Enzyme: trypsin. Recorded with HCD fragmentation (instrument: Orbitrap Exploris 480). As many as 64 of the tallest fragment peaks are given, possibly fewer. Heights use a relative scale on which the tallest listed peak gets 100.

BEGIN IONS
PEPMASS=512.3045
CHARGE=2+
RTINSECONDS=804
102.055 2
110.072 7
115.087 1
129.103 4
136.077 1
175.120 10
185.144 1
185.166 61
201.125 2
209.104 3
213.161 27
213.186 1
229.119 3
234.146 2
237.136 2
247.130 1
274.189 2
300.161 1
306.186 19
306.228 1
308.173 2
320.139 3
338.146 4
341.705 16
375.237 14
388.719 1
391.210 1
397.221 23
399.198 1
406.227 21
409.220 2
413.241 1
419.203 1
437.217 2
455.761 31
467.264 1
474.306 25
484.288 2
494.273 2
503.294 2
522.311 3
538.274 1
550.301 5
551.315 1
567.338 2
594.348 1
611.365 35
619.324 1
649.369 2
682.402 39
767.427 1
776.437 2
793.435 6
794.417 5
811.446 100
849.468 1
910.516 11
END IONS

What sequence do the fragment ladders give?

With a charge of 2+, the precursor at m/z 512.3045 amounts to 1022.594 Da as a neutral molecule.

Beginning at water plus a proton (19.018), read the y ions from the C-terminus:
y1 175.120: +156.102 = R
y2 274.189: +99.069 = V
y3 375.237: +101.048 = T
y4 474.306: +99.069 = V
y5 611.365: +137.059 = H
y6 682.402: +71.037 = A
y7 811.446: +129.044 = E
y8 910.516: +99.070 = V
From the final y ion to the full peptide (MH+): 113.09 = L/I

Reading the b ions from the N-terminus, with a proton (1.007) as the start:
b2 213.161: +212.154 = a gap that could be L/I + V
b4 413.241: +200.080 = a gap that could be A + E, or C + P
b5 550.301: +137.060 = H
b6 649.369: +99.068 = V
Remainder from the last b ion to MH+ minus water: 356.22 = a gap of unknown composition

The matched peptide is LVEAHVTVR, calculated mass 1022.587 Da. The mass differences alone cannot distinguish L from I.

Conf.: almost certain
Annotation: 811.446 y7 | 185.166 a2 | 682.402 y6 | 611.365 y5 | 455.761 y8++ | 213.161 b2 | 474.306 y4 | 397.221 y7-H2O++ | 406.227 y7++ | 306.186 y5++ | 341.705 y6++ | 375.237 y3 | 910.516 y8 | 175.120 y1 | 110.072 H immonium | 793.435 y7-H2O | 550.301 b5 | 794.417 y7-NH3 | 338.146 int. EAH | 209.104 int. AH | 229.119 int. VE | 320.139 int. EAH-H2O | 649.369 b6 | 437.217 int. VEAH | 201.125 int. VT | 274.189 y2 | 503.294 precursor-H2O++ | 237.136 int. HV | 308.173 int. AHV | 102.055 E immonium | 409.220 int. AHVT | 413.241 b4